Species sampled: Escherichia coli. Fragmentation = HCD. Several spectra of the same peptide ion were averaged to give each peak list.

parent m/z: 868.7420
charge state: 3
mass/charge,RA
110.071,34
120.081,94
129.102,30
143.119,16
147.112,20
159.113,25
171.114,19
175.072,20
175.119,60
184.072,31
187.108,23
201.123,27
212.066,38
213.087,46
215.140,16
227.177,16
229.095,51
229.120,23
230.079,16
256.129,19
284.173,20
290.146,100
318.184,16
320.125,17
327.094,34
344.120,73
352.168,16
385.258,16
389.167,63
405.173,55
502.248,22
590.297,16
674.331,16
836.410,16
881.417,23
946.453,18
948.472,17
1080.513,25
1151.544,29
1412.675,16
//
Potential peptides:
1. NNDFFGLVDGLNFAAQYQGKN[Deamidated]DR, 90%
Calculated mass: 2603.2041 Da
Cleavages seen: 10 of 22
Organism: Escherichia coli
Order not fixed by the main ion series: F4-L11, N12-F13, A15-Q16, Y17-Q18, G19-K20
Fragment annotation:
immonium F	120.081
internal GL-CO	143.119
internal GL	171.114
y1	175.119
b2-NH3	212.066
b2	229.095
internal ND	230.079
y2	290.146
internal FGL	318.184
b3-NH3	327.094
b3	344.120
internal FFG	352.168
y3	405.173
y5	590.297
y7	881.417
y9	1080.513
y10	1151.544
y12	1412.675